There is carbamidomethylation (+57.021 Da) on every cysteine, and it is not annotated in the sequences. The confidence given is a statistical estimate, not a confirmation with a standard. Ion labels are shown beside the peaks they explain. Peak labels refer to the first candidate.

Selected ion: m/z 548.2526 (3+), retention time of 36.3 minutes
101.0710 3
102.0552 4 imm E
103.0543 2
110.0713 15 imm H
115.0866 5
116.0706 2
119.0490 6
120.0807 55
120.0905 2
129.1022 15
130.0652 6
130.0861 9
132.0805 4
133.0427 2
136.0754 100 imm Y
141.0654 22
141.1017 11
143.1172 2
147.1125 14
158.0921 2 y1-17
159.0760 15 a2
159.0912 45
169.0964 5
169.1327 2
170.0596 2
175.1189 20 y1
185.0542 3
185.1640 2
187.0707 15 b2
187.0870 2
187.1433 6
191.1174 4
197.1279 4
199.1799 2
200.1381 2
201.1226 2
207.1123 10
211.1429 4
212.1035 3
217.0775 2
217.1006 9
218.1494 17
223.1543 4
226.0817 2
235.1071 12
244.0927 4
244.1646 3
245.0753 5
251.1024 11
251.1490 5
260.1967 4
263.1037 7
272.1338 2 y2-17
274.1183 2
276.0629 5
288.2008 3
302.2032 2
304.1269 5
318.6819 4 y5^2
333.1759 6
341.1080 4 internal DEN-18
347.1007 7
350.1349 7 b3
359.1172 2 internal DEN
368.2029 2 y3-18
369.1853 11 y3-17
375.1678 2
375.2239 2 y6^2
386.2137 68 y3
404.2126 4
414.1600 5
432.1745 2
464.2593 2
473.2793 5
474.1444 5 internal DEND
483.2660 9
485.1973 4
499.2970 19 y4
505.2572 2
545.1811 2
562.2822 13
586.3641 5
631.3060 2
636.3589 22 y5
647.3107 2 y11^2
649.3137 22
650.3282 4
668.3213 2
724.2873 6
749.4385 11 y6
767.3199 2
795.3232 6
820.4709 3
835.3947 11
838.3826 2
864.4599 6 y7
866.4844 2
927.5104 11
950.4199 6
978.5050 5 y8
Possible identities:
  ADYADENDLHIPNR: 0.99
Elemental formula: C69H103N21O26
Calculated monoisotopic mass: 1641.7383 Da
Error: -1.4 ppm
Share of listed intensity explained: 40%
Backbone bonds with an ion: 9 of 13
Protein match: NADP-dependent oxidoreductase domain-containing protein (PTTT1_LOCUS48440, A0A8J9SI67)
Probable second peptide in the scan: CDAYLAAVGR/2 at m/z 548.26, with b2 276.0629 | b3 347.1007 | y5 473.2793 | y6 586.3641 | y8 820.4709

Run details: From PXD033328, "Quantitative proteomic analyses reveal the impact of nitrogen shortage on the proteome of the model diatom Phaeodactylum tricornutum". Derived from Phaeodactylum tricornutum. Digestion enzyme: trypsin. The fragmentation method was HCD, and the measurements were made on Q Exactive HF.